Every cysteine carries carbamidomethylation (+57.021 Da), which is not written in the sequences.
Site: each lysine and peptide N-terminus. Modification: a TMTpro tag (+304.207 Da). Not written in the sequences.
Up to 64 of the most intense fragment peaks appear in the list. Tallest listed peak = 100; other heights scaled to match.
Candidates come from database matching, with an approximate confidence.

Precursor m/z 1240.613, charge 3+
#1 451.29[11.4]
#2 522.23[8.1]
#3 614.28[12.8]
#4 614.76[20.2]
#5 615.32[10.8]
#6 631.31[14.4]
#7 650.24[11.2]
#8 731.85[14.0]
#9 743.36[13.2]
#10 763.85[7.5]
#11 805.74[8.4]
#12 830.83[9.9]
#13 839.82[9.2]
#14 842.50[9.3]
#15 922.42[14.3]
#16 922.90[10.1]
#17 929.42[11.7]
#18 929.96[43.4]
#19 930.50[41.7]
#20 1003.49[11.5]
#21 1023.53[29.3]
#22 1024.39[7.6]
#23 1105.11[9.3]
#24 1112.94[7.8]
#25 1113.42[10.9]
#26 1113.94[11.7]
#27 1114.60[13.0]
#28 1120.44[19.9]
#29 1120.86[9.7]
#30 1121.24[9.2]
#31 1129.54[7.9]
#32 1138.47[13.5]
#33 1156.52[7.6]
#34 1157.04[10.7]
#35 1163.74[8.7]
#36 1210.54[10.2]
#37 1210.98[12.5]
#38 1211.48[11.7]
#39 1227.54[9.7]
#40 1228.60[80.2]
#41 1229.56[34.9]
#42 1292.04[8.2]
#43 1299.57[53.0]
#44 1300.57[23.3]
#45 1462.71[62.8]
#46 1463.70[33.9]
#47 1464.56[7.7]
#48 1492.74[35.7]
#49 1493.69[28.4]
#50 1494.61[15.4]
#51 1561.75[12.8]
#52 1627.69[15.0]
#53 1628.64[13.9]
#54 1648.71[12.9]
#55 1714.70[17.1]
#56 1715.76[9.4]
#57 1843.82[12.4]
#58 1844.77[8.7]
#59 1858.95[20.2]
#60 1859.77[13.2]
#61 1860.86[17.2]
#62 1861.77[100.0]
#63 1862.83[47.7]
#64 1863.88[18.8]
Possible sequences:
- CGPPPPIDN[+0.9840]GDTTSFPLSVYAPDSSVEYK (90%)
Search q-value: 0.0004
Neutral mass: 3718.817 Da
Fragment matches:
y1: 451.29
b2: 522.23
y2: 614.28
y8++: 614.76
y9++: 650.24
y10++: 731.85
y3: 743.36
b12++: 763.85
y4: 842.50
b15-H2O++: 922.42
y5: 929.42
y14++: 929.96
y15++: 1003.49
b7: 1023.53
b7 iso1: 1024.39
y7-NH3: 1114.60
b8-H2O or b19-H2O++: 1120.44
b19++: 1129.54
b8: 1138.47
y8-H2O: 1210.54
b20++: 1210.98
y8: 1228.60
y8 iso1: 1229.56
y21++: 1292.04
y9: 1299.57
y9 iso1: 1300.57
y10: 1462.71
y10 iso1: 1463.70
y11: 1561.75
b13: 1627.69
b13 iso1: 1628.64
y12: 1648.71
b14: 1714.70
b14 iso1: 1715.76
b15-H2O: 1843.82
b15-H2O iso1: 1844.77
y14: 1858.95
y14 iso1: 1859.77
b15: 1861.77
b15 iso1: 1862.83

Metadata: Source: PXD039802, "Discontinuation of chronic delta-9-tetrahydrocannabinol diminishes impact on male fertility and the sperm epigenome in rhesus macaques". The sample under study is from Macaca mulatta. Sample conditions: run type: fraction series; material: seminal fluid; mixed conditions: pre-THC, moderate THC, heavy THC and post-discontinuation samples plus pooled reference. Proteins were digested with trypsin. What were the spectra measured on? Orbitrap Fusion. Expect fragment mass errors of up to 0.5 m/z.